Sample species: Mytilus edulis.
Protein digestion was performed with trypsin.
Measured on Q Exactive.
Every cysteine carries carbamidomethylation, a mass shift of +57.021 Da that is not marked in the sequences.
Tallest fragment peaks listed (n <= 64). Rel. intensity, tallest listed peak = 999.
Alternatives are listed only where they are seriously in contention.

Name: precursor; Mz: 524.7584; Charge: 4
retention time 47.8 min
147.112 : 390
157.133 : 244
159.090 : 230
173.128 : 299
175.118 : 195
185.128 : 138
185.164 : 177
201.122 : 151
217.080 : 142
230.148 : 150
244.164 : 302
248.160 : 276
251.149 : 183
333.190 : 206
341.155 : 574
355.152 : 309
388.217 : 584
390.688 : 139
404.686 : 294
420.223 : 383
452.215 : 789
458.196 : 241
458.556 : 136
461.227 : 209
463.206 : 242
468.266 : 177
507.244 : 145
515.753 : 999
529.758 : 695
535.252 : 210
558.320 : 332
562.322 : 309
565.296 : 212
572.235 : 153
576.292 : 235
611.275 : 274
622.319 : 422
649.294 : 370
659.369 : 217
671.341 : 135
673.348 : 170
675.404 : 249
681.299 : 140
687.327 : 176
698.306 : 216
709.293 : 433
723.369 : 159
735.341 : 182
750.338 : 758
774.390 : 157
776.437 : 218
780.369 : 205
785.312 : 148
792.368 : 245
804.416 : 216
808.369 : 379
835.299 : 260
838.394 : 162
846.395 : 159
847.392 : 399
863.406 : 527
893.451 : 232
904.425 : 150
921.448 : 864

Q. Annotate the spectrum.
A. y1 (147.112), y2 (248.160), y4 (452.215), y5 (565.296), y6 (622.319), y7 (723.369), y8 (838.394), b4 (458.196), b5 (572.235), b6 (709.293), b6++ (355.152), b7 (808.369), b7++ (404.686), b8 (921.448), b8++ (461.227), b9++ (529.758), b12++ (687.327), b12+++ (458.556), y2-H2O (230.148), y4-CH4SO (388.217), y6-CH4SO (558.320), y7-CH4SO (659.369), y8-CH4SO (774.390), b8-NH3 (904.425), a6 (681.299), a7 (780.369), a8 (893.451)

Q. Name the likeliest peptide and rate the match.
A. ADRDNHVLHVTDTGIGM[+15.9949]TK [secure]

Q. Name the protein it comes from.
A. HSP90B (MEDL_30204, A0A8S3S5L7), residues 140 to 158.